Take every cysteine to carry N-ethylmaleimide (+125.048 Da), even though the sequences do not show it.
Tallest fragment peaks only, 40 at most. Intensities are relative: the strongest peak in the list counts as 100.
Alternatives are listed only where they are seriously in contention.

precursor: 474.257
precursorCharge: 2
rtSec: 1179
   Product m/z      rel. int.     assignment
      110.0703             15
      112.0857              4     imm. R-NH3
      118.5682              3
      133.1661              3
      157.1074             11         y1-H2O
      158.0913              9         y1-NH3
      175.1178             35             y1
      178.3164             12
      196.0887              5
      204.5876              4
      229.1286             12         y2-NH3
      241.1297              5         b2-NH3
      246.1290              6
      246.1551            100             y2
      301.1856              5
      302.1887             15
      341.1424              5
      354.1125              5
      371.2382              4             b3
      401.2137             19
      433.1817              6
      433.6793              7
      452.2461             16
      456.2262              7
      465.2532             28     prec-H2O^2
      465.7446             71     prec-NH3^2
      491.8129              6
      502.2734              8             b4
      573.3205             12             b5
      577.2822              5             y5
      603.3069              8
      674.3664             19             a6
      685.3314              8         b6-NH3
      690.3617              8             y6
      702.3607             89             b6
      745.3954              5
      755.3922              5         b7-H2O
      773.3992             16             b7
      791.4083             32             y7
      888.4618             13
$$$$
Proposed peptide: RTLMAEAR
Chance of being right: 0.99
Modified residues: none
Intensity explained: 74%
Bonds covered: 7 of 7

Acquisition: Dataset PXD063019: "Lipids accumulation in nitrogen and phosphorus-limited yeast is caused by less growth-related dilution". The study covers Yarrowia lipolytica and Rhodotorula toruloides. Conditions of this sample: strain: IFO0880; material: cells; method: label-free data-dependent acquisition, Orbitrap Fusion Lumos. Proteins were proteolysed with trypsin. For these spectra the fragmentation method was HCD.